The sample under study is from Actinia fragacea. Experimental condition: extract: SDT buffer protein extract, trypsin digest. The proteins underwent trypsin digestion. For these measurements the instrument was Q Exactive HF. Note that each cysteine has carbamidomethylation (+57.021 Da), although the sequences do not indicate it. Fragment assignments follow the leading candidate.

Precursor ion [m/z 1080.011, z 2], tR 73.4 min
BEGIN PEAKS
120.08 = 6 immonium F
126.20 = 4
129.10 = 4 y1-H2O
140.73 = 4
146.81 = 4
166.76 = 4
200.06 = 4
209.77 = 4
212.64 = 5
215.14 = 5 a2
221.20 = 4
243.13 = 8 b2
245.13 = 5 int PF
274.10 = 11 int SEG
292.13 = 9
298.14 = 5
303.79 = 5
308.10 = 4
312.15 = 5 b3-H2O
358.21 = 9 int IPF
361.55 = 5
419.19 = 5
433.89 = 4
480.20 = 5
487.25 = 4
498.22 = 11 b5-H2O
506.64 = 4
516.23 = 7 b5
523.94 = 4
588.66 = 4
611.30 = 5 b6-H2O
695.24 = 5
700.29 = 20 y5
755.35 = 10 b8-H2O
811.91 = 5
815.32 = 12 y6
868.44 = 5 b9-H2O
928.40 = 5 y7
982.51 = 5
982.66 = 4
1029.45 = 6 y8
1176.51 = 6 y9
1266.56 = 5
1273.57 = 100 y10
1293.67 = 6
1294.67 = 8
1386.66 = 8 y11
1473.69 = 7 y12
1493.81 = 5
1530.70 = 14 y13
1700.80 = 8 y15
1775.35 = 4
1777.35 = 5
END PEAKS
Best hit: ELSEGLGSIPFTLDCYTEK (0.99)
Formula: C95H147N21O34S; Calculated mass: 2158.0140 Da; Backbone bonds with an ion: 12 of 18; Protein: Uncharacterized protein LOC116289999 (LOC116289999, A0A6P8HJQ9); Order taken from the database: E1-L2, S3-E4, C15-K19